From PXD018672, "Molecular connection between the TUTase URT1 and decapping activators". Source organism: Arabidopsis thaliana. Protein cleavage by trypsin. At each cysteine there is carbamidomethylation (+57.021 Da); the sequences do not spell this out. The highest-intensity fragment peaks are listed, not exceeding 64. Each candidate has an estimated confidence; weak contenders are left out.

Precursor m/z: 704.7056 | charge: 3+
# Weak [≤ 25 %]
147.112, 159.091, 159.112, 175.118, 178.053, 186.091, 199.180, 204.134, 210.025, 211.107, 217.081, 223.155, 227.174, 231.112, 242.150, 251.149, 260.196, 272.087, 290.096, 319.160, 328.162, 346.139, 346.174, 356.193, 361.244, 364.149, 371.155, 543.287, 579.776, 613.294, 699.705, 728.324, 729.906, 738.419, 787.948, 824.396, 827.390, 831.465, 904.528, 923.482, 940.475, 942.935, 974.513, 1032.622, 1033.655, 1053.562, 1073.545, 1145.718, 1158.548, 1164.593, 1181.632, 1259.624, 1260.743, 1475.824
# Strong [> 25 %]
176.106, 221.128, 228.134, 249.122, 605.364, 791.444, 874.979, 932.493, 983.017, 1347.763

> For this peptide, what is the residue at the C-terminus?
Residue: lysine (K).

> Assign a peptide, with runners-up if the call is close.
FTDSSVQSDIKLWPFTLK
P(correct): 0.99

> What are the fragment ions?
147.112 → y1
260.196 → y2
361.244 → y3
605.364 → y5
791.444 → y6
904.528 → y7
1032.622 → y8
1260.743 → y10
1347.763 → y11
1475.824 → y12
738.419 → y12^2
787.948 → y13^2
831.465 → y14^2
874.979 → y15^2
932.493 → y16^2
983.017 → y17^2
249.122 → b2
364.149 → b3
729.906 → y12-NH3^2
923.482 → y16-H2O^2
231.112 → b2-H2O
346.139 → b3-H2O
221.128 → a2
217.081 → int(TD)
228.134 → int(VQ)
272.087 → int(DSS-H2O)
290.096 → int(DSS)
328.162 → int(PFT-H2O)
346.174 → int(PFT)
159.091 → Imm-W

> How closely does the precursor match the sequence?
That is an error of +0.5 ppm, since the calculated m/z is 704.7052.

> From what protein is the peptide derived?
Heat shock 70 kDa protein 3 (HSP70-3, O65719), residues 81 to 98.

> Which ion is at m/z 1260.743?
m/z 1260.743 is identified as y10, representing the last 10 residues (DIKLWPFTLK), charge 1+.

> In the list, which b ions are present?
b2 and b3.